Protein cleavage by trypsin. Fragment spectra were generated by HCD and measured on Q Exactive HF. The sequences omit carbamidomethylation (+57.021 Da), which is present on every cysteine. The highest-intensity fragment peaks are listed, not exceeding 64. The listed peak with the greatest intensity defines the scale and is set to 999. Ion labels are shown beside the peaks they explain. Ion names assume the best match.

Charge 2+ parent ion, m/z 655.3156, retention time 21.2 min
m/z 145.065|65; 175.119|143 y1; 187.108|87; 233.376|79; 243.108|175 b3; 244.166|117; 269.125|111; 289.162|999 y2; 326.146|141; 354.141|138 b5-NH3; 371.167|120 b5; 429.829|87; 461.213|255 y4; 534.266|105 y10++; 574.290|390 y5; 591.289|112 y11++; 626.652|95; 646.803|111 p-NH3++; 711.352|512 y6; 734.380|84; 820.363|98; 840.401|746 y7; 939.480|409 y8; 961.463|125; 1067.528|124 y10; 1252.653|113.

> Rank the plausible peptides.
1. GANGAVEHLGDNR (secure)

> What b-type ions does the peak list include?
b3 and b5.

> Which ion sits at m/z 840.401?
The ion at m/z 840.401 is y7, corresponding to the last 7 residues (EHLGDNR), charge 1+.

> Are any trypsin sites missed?
Count: 0.

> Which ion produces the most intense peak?
Ion y2 is the peak at m/z 289.162: the last 2 residues (NR), charge 1+.